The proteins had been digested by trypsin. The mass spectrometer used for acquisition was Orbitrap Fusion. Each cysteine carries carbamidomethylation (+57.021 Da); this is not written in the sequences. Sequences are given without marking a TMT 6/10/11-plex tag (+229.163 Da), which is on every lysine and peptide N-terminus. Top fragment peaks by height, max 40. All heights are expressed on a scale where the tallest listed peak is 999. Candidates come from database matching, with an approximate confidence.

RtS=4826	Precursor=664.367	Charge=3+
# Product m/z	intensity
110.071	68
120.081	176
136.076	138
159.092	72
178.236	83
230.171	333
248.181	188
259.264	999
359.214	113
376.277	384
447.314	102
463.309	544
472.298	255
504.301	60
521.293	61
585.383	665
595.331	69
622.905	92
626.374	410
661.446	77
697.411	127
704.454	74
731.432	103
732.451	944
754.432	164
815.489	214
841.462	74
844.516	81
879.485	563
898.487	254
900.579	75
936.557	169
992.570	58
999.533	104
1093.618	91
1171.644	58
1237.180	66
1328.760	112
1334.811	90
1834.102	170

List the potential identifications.
EIIFM(ox)ITGSGAYSK
ID confidence: 99%

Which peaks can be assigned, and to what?
mz,ion
120.081,immonium F
136.076,immonium Y
230.171,cleaved tag
359.214,b1
376.277,y1
463.309,y2
472.298,b2
585.383,b3
626.374,y3
697.411,y4
704.454,a4
732.451,b4
754.432,y5
815.489,b5-CH4SO
841.462,y6
879.485,b5
898.487,y7
992.570,b6
999.533,y8
1093.618,b7

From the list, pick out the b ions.
b1, b2, b3, b4, b5, b6 and b7.

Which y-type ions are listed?
y1, y2, y3, y4, y5, y6, y7 and y8.

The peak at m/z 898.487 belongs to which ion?
Assignment for m/z 898.487: y7, i.e. the last 7 residues (GSGAYSK), charge 1+.

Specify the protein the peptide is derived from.
Peptide chain release factor 1 (prfA, P45872), residues 160 to 173.